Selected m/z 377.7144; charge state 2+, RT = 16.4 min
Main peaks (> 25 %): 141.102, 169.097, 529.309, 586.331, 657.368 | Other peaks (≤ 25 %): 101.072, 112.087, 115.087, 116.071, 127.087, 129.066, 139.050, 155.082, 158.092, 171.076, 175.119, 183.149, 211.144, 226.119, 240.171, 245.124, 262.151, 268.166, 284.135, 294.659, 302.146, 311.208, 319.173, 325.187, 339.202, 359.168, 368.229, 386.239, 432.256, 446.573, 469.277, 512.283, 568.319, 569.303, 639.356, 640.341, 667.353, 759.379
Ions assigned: y1 +R (175.119) | y2 +S (262.151) | y3 +G (319.173) | y4 +I (432.256) | y5 +P (529.309) | y6 +G (586.331) | y7 +A (657.368) | b2 +PA (169.097) | b3 +G (226.119) | y1-NH3 (158.092) | y2-NH3 (245.124) | y3-NH3 (302.146) | y5-NH3 (512.283) | y6-H2O (568.319) | y6-NH3 (569.303) | y7-H2O (639.356) | y7-NH3 (640.341) | a2 (141.102) | int. AG-CO (101.072) | int. GP-CO (127.087) | int. AG (129.066) | int. GP (155.082) | int. PI-CO (183.149) | int. PI (211.144) | int. GPI (268.166) | int. GPIG (325.187) | int. AGPI (339.202) | imm. R-NH3 (112.087)
What it could be:
1. PAGPIGSR (0.99)
Mods: none
Chemical formula: C32H55N11O10
Error: +1.2 ppm
Intensity explained: 92%
Bonds covered: 7 of 7
Protein: Collagen type I alpha 2 chain (COL1A2, F6RTI8)
Species: Equus caballus
Precursor neutral mass: 753.414 Da
Specificity: one end was not made by the enzyme
Stretches of unproven order: none

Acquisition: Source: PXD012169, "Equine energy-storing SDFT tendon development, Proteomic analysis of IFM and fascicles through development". Sample: Equus caballus. Experimental condition: material: superficial digital flexor tendon fascicles; time: 0 days (not weight-bearing). Cleavage enzyme: trypsin. The peptides were measured on Q Exactive.